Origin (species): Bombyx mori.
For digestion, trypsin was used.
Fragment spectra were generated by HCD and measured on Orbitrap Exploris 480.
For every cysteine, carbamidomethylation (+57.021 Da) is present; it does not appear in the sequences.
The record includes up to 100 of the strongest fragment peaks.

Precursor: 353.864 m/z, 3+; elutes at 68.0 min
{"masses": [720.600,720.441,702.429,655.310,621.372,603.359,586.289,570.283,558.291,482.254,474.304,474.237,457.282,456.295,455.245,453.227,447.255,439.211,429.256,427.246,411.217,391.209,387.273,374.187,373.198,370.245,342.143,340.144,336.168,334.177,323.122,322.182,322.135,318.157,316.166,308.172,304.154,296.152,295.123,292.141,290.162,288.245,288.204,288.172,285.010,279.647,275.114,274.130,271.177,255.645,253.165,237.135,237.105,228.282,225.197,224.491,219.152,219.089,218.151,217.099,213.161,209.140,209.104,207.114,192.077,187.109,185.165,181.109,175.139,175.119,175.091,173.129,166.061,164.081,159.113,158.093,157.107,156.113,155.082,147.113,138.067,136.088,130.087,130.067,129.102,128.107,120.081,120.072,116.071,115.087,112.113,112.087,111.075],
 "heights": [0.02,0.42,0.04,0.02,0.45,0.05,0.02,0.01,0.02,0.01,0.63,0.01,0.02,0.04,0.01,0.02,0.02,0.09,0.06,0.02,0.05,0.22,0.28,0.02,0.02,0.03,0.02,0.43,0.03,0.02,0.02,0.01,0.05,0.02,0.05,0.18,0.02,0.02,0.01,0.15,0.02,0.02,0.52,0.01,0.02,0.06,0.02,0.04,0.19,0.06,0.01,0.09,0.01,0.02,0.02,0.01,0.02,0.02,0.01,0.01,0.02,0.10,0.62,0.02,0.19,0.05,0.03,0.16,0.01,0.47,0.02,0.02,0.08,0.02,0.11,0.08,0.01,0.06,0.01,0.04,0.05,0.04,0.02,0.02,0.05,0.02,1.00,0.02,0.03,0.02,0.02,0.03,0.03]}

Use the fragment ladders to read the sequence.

The precursor m/z of 353.864 at charge 3+ translates to a neutral mass of 1058.570 Da.

y ladder, read from the C-terminal end, beginning with water plus a proton (19.018):
y1 175.119: +156.101 = R
y2 288.204: +113.085 = L/I
y3 387.273: +99.069 = V
y4 474.304: +87.031 = S
y5 621.372: +147.068 = F
y6 720.441: +99.069 = V
The last y ion falls 339.14 short of MH+, which corresponds to an unresolved gap

b series, reading in from the N-terminus, initial value a proton (1.007):
b ion 340.144: +339.137 = an unresolved gap
b ion 439.211: +99.067 = V

Reading, N- to C-terminus: <339.137>VFSVLR (unresolved stretches are given as masses). Each L may be isoleucine.

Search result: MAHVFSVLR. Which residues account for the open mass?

Gap 339.137 -> MAH (339.137)
Whole peptide: calculated 1058.570 Da, measured 1058.570.

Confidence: 0.99
Matched peaks: 112.087 -> immonium R-NH3 | 120.081 -> immonium F | 157.107 -> y1-H2O+ | 158.093 -> y1-NH3+ | 159.113 -> int(SV-CO) | 175.091 -> a2+ | 175.119 -> y1+ | 181.109 -> int(AH-CO) | 185.165 -> int(VL-CO) | 187.109 -> int(SV) | 209.104 -> int(AH) | 209.140 -> int(HV-CO) | 213.161 -> int(VL) | 237.135 -> int(HV) | 271.177 -> y2-NH3+ | 288.204 -> y2+ | 308.172 -> int(AHV) | 316.166 -> int(VFS-H2O) | 322.135 -> b3-H2O+ | 334.177 -> int(VFS) | 340.144 -> b3+ | 370.245 -> y3-NH3+ | 387.273 -> y3+ | 411.217 -> a4+ | 429.256 -> y7++ | 439.211 -> b4+ | 456.295 -> y4-H2O+ | 457.282 -> y4-NH3+ | 474.304 -> y4+ | 603.359 -> y5-H2O+ | 621.372 -> y5+ | 702.429 -> y6-H2O+ | 720.441 -> y6+